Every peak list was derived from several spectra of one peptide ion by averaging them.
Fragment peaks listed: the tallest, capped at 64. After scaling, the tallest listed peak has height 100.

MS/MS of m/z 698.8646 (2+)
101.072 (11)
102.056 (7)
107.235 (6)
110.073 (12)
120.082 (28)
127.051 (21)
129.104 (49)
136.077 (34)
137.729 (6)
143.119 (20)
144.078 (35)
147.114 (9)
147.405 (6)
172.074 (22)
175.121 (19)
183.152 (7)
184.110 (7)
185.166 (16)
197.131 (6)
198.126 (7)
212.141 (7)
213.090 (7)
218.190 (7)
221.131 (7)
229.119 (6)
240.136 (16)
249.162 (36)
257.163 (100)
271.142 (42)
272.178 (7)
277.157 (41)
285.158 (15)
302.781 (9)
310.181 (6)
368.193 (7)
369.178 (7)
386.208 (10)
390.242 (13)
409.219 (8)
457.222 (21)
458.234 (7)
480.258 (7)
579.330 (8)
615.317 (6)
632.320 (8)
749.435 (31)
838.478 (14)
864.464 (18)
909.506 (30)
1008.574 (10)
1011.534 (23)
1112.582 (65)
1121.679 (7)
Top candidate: (cam)-NITFDGLVAAYR
Posterior probability: 99%
Elemental formula: C63H97N17O19
Calculated monoisotopic mass: 1395.7147 Da
Share of listed intensity explained: 47%
Backbone bonds with an ion: 9 of 11
From protein: Methionine synthase (metH, P13009)
Peak annotations:
175.121  y1
409.219  y3
480.258  y4
579.330  y5
749.435  y7
864.464  y8
1011.534  y9
1112.582  y10
172.074  b1
285.158  b2
386.208  b3
368.193  b3-H2O
369.178  b3-NH3
144.078  a1
257.163  a2
120.082  imm F
136.077  imm Y

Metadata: The sample material stems from Escherichia coli. The fragmentation method was HCD.